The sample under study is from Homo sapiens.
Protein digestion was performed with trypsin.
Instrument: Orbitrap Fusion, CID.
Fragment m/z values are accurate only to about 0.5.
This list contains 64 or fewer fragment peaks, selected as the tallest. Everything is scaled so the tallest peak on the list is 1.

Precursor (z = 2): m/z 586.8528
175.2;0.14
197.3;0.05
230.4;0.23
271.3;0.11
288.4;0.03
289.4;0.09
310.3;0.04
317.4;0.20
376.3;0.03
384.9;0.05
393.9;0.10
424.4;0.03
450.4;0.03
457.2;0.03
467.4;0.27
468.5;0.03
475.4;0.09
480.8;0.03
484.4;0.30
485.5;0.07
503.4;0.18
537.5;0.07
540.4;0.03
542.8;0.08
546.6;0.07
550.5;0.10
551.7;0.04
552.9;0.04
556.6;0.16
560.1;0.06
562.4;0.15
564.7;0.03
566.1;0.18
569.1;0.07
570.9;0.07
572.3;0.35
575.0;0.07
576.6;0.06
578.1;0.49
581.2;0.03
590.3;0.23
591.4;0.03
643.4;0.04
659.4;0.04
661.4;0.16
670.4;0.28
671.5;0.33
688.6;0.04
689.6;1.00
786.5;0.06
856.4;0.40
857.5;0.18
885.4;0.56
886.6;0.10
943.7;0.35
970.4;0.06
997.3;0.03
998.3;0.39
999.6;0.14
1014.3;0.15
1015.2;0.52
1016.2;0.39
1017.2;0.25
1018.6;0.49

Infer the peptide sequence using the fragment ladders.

The neutral mass calculated from the precursor m/z 586.8528 and charge 2+ is 1171.691 Da.

Here is the y series, read from the C-terminus and starting from water plus a proton (19.018):
y1 175.2: +156.2 = R
y2 288.4: +113.2 = L/I
y4 484.4: +196.0 = a gap, perhaps P + V
y? 670.4: +186.0 = a gap, perhaps W, or A + D, or E + G, or S + V
y? 856.4: +186.0 = W
The last y ion falls 316.3 short of MH+, which corresponds to S with the terminal +229.16

b series read N-terminus first; origin at a proton (1.007):
b1 317.4: +316.4 = S with the terminal +229.16
b2 503.4: +186.0 = W
b3 590.3: +86.9 = S
b4 689.6: +99.3 = V
b5 786.5: +96.9 = P
b6 885.4: +98.9 = V
Taking water and the last b ion from MH+ leaves 269.3 = a gap, perhaps L/I + R

Matched to (tmt)-SWSVPVIR, 1171.692 Da calc. The masses do not tell L from I, so that choice is not read from the ladders.

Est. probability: 99%
Annotated peaks:
175.2 y1
271.3 y2-NH3
288.4 y2
289.4 a1
317.4 b1
467.4 y4-NH3
468.5 y4-NH3 isotope
475.4 a2
484.4 y4
485.5 y4 isotope
503.4 b2
562.4 a3
572.3 b3-H2O
578.1 prec-H2O++
590.3 b3
591.4 b3 isotope
661.4 a4
670.4 y6
689.6 b4
786.5 b5
856.4 y7
857.5 y7 isotope
885.4 b6